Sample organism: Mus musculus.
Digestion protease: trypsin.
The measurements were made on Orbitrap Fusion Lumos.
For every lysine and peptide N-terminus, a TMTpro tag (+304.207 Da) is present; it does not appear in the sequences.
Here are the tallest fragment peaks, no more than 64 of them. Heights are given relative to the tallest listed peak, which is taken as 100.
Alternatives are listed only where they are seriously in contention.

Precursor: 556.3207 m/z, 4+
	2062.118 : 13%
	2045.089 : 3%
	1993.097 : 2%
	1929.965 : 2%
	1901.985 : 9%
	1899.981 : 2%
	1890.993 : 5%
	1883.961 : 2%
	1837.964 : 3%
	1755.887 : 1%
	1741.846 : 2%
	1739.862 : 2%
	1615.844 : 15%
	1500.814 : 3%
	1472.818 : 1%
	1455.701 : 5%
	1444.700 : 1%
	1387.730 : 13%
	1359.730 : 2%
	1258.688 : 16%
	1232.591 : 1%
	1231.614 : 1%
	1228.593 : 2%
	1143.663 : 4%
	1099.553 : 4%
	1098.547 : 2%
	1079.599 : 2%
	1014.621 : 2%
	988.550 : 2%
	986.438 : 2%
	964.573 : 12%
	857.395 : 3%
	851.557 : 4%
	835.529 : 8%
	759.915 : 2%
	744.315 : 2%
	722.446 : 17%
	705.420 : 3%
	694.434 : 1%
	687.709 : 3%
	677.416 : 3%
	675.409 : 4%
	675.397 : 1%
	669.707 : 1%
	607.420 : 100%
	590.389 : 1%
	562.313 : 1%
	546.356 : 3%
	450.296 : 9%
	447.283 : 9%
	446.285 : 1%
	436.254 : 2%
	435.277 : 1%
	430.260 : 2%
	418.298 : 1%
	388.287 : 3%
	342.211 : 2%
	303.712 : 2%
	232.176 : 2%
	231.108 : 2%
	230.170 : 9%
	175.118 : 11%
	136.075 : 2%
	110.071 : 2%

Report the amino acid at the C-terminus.
The residue is arginine (R).

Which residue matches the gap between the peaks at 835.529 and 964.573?
The gap equals 129.044 and corresponds to glutamate (E), which has a residue mass of 129.043.

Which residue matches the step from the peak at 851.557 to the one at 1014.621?
The peaks are 163.064 apart, matching tyrosine (Y) with residue mass 163.063.

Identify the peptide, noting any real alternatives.
NKYEDEIN(deam)KR
Posterior probability: 0.99

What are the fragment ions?
607.420 = y2, 722.446 = y3, 1258.688 = b5, 1615.844 = b8, 1387.730 = b6, 964.573 = y5, 175.118 = y1, 835.529 = y4, 851.557 = b2, 1143.663 = b4, 705.420 = y3-NH3, 1500.814 = b7, 1079.599 = y6, 1014.621 = b3, 1359.730 = a6, 136.075 = immonium Y, 590.389 = y2-NH3, 1472.818 = a7